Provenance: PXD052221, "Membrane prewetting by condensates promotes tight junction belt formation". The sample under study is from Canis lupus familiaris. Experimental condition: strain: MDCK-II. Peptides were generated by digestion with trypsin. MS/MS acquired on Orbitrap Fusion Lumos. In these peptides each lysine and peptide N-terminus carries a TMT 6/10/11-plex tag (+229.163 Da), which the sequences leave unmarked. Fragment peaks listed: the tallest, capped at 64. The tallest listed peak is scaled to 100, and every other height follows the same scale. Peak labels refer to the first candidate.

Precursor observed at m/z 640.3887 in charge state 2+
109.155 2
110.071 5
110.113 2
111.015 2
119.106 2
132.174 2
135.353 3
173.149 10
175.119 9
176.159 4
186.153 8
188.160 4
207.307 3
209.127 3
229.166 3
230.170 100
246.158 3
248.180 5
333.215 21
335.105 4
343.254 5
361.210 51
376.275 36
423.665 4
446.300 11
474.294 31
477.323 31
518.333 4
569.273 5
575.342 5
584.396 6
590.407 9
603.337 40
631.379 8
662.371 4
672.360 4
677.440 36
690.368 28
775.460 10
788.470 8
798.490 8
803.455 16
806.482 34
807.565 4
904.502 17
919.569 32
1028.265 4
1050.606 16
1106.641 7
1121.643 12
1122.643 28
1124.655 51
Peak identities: y1+ = 376.275, y2+ = 477.323, y3+ = 590.407, y4+ = 677.440, y5+ = 806.482, y6+ = 919.569, b1+ = 361.210, b2+ = 474.294, b3+ = 603.337, b4+ = 690.368, b5+ = 803.455, b6+ = 904.502, y5-H2O+ = 788.470, b4-H2O+ = 672.360, a1+ = 333.215, a2+ = 446.300, a3+ = 575.342, a4+ = 662.371, a5+ = 775.460, precursor-H2O++ = 631.379, cleaved tag = 230.170
Top candidate: MIESLTK (prob. 0.99)
Mass error: +0.4 ppm; Share of listed intensity explained: 70%; Bond coverage: 6 of 6; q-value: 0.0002; Source protein: RuvB-like helicase (RUVBL2, A0A8C0NK68); Taxon: Canis lupus; Measured neutral mass: 1278.763 Da; Order not shown by the fragments: none